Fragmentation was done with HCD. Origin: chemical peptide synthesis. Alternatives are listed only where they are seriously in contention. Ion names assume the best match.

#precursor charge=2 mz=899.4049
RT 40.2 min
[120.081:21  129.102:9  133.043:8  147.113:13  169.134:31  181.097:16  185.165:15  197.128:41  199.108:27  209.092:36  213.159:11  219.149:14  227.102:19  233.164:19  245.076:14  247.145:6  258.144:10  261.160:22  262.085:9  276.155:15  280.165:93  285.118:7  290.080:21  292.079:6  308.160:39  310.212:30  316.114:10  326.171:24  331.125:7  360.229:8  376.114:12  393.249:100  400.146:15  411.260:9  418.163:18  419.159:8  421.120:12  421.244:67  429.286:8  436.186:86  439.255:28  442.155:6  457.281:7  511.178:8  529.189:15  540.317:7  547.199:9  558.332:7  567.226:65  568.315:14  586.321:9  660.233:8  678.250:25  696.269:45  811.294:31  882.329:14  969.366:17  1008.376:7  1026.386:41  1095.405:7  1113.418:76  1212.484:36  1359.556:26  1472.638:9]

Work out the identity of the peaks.
| m/z | ion |
|---|---|
| 147.113 | y1 |
| 276.155 | y2 |
| 436.186 | y3 |
| 567.226 | y4 |
| 696.269 | y5 |
| 811.294 | y6 |
| 882.329 | y7 |
| 969.366 | y8 |
| 1026.386 | y9 |
| 1113.418 | y10 |
| 1212.484 | y11 |
| 1359.556 | y12 |
| 1472.638 | y13 |
| 227.102 | b2 |
| 326.171 | b3 |
| 439.255 | b4 |
| 586.321 | b5 |
| 129.102 | y1-H2O |
| 258.144 | y2-H2O |
| 419.159 | y3-NH3 |
| 1008.376 | y9-H2O |
| 1095.405 | y10-H2O |
| 209.092 | b2-H2O |
| 308.160 | b3-H2O |
| 421.244 | b4-H2O |
| 568.315 | b5-H2O |
| 199.108 | a2 |
| 411.260 | a4 |
| 558.332 | a5 |
| 169.134 | PV-CO internal |
| 185.165 | VL-CO internal |
| 197.128 | PV internal |
| 213.159 | VL internal |
| 219.149 | FV-CO internal |
| 233.164 | LF-CO internal |
| 245.076 | DE internal |
| 247.145 | FV internal |
| 261.160 | LF internal |
| 262.085 | C(cam)E-CO internal |
| 290.080 | C(cam)E internal |
| 292.079 | MC(cam) internal |
| 310.212 | PVL internal |
| 316.114 | ADE internal |
| 331.125 | GSAD internal |
| 360.229 | VLF internal |
| 376.114 | DEM internal |
| 421.120 | EMC(cam) internal |
| 457.281 | PVLF internal |
| 120.081 | imm(F) |
| 133.043 | imm(C(cam)) |

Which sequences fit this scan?
EPVLFVSGSADEMC(cam)EK (very strong, 99%)

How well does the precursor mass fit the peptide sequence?
theoretical_mz=899.4053; error=-0.5 ppm.

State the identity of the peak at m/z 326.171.
m/z 326.171: b3, the first 3 residues (EPV), charge 1+.

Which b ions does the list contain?
b2, b3, b4 and b5.